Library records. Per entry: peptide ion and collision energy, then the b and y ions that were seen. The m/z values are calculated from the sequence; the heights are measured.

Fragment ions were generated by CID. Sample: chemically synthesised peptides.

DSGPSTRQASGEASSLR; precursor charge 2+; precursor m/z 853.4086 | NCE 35
288.203	4	y2
357.140	3	b4
375.235	5	y3
415.194	1	b8(2+)
439.222	3	y9(2+)
444.173	3	b5
462.267	8	y4
494.228	2	b10(2+)
503.252	1	y10(2+)
522.739	1	b11(2+)
533.304	57	y5
545.220	1	b6
581.302	7	y11(2+)
587.260	8	b12(2+)
622.779	8	b13(2+)
631.826	12	y12(2+)
662.347	3	y6
666.295	4	b14(2+)
675.342	2	y13(2+)
701.321	14	b7
719.368	11	y7
723.868	18	y14(2+)
752.379	21	y15(2+)
766.353	9	b16(2+)
795.895	999	y16(2+)
806.400	27	y8
829.380	19	b8
877.437	24	y9
900.417	4	b9
987.449	11	b10
1005.496	36	y10
1044.470	5	b11
1161.597	1	y11
1173.513	40	b12
1244.550	9	b13
1262.645	1	y12
1331.582	4	b14
1349.677	1	y13
1418.614	6	b15
1503.751	4	y15
1531.698	13	b16

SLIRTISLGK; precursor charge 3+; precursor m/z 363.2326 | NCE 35
147.113	1	y1
159.113	1	y3(2+)
201.123	107	b2
202.629	14	y4(2+)
204.134	5	y2
235.658	5	b4(2+)
259.171	1	y5(2+)
286.182	5	b5(2+)
309.695	2	y6(2+)
314.207	6	b3
317.218	9	y3
342.724	60	b6(2+)
386.240	4	b7(2+)
387.745	41	y7(2+)
404.250	93	y4
442.782	2	b8(2+)
444.287	999	y8(2+)
470.309	6	b4
471.293	3	b9(2+)
500.829	16	y9(2+)
517.334	3	y5
571.356	8	b5
618.382	3	y6
684.440	3	b6
771.472	1	b7

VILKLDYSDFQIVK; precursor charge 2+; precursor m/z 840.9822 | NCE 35
246.181	32	y2
326.244	77	b3
359.265	45	y3
423.260	79	b7(2+)
454.339	88	b4
487.324	340	y4
500.261	33	y8(2+)
524.290	27	b9(2+)
567.423	265	b5
614.316	46	y10(2+)
634.392	432	y5
661.853	85	b11(2+)
678.364	532	y11(2+)
682.450	268	b6
718.395	234	b12(2+)
734.906	822	y12(2+)
749.419	176	y6
767.929	127	b13(2+)
791.448	149	y13(2+)
836.451	14	y7
845.513	41	b7
932.545	90	b8
999.515	430	y8
1047.572	307	b9
1114.542	808	y9
1194.641	325	b10
1227.626	999	y10
1322.699	127	b11
1355.721	156	y11
1435.783	130	b12
1468.805	77	y12
1534.852	102	b13
1581.889	2	y13

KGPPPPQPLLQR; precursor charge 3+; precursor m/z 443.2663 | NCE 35
142.092	1	b3(2+)
152.092	1	y2(2+)
175.119	4	y1
186.124	12	b2
190.618	4	b4(2+)
208.634	4	y3(2+)
239.145	81	b5(2+)
265.176	1	y4(2+)
283.176	7	b3
287.671	98	b6(2+)
303.178	32	y2
313.703	410	y5(2+)
351.700	999	b7(2+)
377.732	7	y6(2+)
380.229	62	b4
400.227	33	b8(2+)
416.262	101	y3
426.259	13	y7(2+)
456.769	86	b9(2+)
474.785	16	y8(2+)
477.282	102	b5
513.311	28	b10(2+)
523.311	1	y9(2+)
529.346	22	y4
571.838	5	y10(2+)
574.335	13	b6
577.340	6	b11(2+)
600.348	13	y11(2+)
626.398	736	y5
702.393	212	b7
754.457	8	y6
851.510	5	y7
912.530	1	b9
1025.614	1	b10

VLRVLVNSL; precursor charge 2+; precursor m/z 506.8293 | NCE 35
213.160	63	b2
219.134	288	y2
333.177	357	y3
369.261	190	b3
397.766	75	b7(2+)
400.753	1	y7(2+)
432.245	531	y4
441.282	895	b8(2+)
457.295	4	y8(2+)
468.329	91	b4
545.329	56	y5
581.413	682	b5
644.398	136	y6
680.482	999	b6
794.525	502	b7
800.499	112	y7
881.557	167	b8
913.583	7	y8

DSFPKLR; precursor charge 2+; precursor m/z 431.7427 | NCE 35
175.119	47	y1
203.066	36	b2
257.179	176	y4(2+)
288.145	39	b5(2+)
288.203	39	y2
330.713	390	y5(2+)
350.135	12	b3
374.229	608	y6(2+)
416.298	56	y3
447.187	3	b4
513.351	999	y4
575.282	3	b5
660.419	74	y5
688.366	15	b6
747.451	1	y6

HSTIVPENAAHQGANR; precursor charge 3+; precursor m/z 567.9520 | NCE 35
175.119	21	y1
209.114	16	y4(2+)
220.119	1	b4(2+)
225.098	231	b2
269.653	9	b5(2+)
273.143	5	y5(2+)
289.162	25	y2
318.179	4	b6(2+)
326.146	21	b3
341.673	362	y6(2+)
360.199	33	y3
377.191	102	y7(2+)
412.710	89	y8(2+)
417.220	345	y4
439.230	103	b4
439.722	103	b8(2+)
469.731	312	y9(2+)
475.241	203	b9(2+)
510.759	48	b10(2+)
534.253	19	y10(2+)
538.298	315	b5
545.279	422	y5
579.289	62	b11(2+)
582.779	675	y11(2+)
632.313	451	y12(2+)
635.351	22	b6
643.318	106	b12(2+)
682.338	440	y6
688.855	300	y13(2+)
707.347	23	b14(2+)
739.379	999	y14(2+)
753.375	192	y7
764.369	159	b15(2+)
764.394	159	b7
782.895	409	y15(2+)
824.412	62	y8
878.437	33	b8
938.455	50	y9
949.474	29	b9
1020.511	97	b10
1067.498	15	y10
1157.570	3	b11
1164.550	244	y11
1263.619	13	y12
1285.628	1	b12

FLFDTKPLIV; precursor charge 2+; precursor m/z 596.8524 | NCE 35
231.170	50	y2
261.160	366	b2
344.254	7	y3
393.242	1	y7(2+)
408.228	100	b3
425.229	8	b7(2+)
441.307	175	y4
466.776	50	y8(2+)
481.771	24	b8(2+)
523.255	128	b4
523.318	128	y9(2+)
538.313	328	b9(2+)
569.402	108	y5
624.303	409	b5
670.450	147	y6
752.398	176	b6
785.477	268	y7
849.451	7	b7
932.545	999	y8
962.535	146	b8
1045.629	10	y9
1075.619	230	b9

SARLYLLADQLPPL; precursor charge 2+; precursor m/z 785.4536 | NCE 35
229.155	43	y2
315.178	8	b3
326.207	628	y3
409.250	1	b7(2+)
428.262	9	b4
439.292	28	y4
444.769	1	b8(2+)
502.282	3	b9(2+)
566.311	15	b10(2+)
567.350	10	y5
591.325	43	b5
622.854	40	b11(2+)
671.380	113	b12(2+)
682.377	59	y6
704.409	75	b6
706.419	11	y12(2+)
719.906	28	b13(2+)
741.938	2	y13(2+)
753.414	76	y7
817.493	150	b7
866.498	47	y8
888.530	169	b8
979.582	29	y9
1003.557	28	b9
1131.616	58	b10
1142.646	6	y10
1244.700	999	b11
1255.730	5	y11
1341.753	6	b12
1411.831	1	y12
1438.805	1	b13

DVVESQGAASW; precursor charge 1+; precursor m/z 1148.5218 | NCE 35
363.166	4	y3
434.203	4	y4
443.214	36	b4
491.225	15	y5
530.246	41	b5
619.283	65	y6
658.304	100	b6
706.315	151	y7
715.326	81	b7
786.363	393	b8
835.358	117	y8
857.400	899	b9
934.427	94	y9
944.432	999	b10
1033.495	3	y10

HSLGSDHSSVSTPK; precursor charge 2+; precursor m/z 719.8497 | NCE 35
225.098	254	b2
244.166	252	y2
338.182	83	b3
345.213	107	y3
395.204	32	b4
411.180	5	b8(2+)
432.245	90	y4
479.235	9	y9(2+)
482.236	53	b5
504.231	76	b10(2+)
522.751	23	y10(2+)
531.314	49	y5
547.747	18	b11(2+)
551.262	113	y11(2+)
597.263	564	b6
598.271	188	b12(2+)
607.804	253	y12(2+)
618.346	85	y6
646.797	44	b13(2+)
651.320	999	y13(2+)
705.378	257	y7
734.322	67	b7
821.354	50	b8
842.437	785	y8
908.386	42	b9
957.464	148	y9
1007.454	215	b10
1044.496	155	y10
1094.486	71	b11
1101.517	619	y11
1195.534	387	b12
1214.601	812	y12
1292.587	5	b13
1301.633	190	y13

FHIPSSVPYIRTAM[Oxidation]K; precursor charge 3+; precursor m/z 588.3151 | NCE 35
183.096	1	y3(2+)
248.139	1	b4(2+)
285.135	195	b2
294.148	2	y2
335.171	2	b6(2+)
365.185	1	y3
368.213	2	y6(2+)
384.706	4	b7(2+)
398.219	326	b3
433.232	3	b8(2+)
466.233	5	y4
498.271	46	y8(2+)
547.805	2	y9(2+)
571.306	10	b10(2+)
582.303	32	b5
622.334	4	y5
634.837	6	y11(2+)
649.356	2	b11(2+)
669.336	6	b6
683.363	999	y12(2+)
735.399	5	b13(2+)
735.418	5	y6
739.905	400	y13(2+)
768.404	12	b7
808.435	7	y14(2+)
808.916	7	b14(2+)
865.457	1	b8
898.482	3	y7
995.534	28	y8
1028.520	1	b9
1181.635	1	y10
1268.667	1	y11